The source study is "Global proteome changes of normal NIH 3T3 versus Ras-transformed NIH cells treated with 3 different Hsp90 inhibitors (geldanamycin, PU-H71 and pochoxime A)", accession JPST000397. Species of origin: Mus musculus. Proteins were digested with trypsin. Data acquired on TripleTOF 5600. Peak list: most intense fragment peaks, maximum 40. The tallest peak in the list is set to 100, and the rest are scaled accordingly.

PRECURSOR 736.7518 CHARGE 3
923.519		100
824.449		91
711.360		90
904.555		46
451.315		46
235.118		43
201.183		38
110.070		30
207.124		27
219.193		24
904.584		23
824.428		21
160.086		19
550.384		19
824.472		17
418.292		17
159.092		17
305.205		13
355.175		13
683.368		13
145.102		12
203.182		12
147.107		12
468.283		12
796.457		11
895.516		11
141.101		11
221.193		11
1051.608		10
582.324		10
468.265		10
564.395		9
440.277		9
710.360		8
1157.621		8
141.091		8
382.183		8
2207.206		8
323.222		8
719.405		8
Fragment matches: 451.315 y1, 550.384 y2, 904.555 y5, 1051.608 y6, 468.283 b1, 582.324 b3, 711.360 b4, 824.449 b5, 923.519 b6, 1157.621 b8, 440.277 a1, 683.368 a4, 895.516 a6, 207.124 int PH-CO, 235.118 int PH, 355.175 int PAW, 110.070 Imm-H, 159.092 Imm-W
Potential peptides:
1) (+304.21)-YGGELVPHFPAWVK(+304.21) (prob. 99%)
Precursor error: -0.8 ppm | Explained intensity: 66% | Species: Mus musculus | Observed mass: 2207.234 Da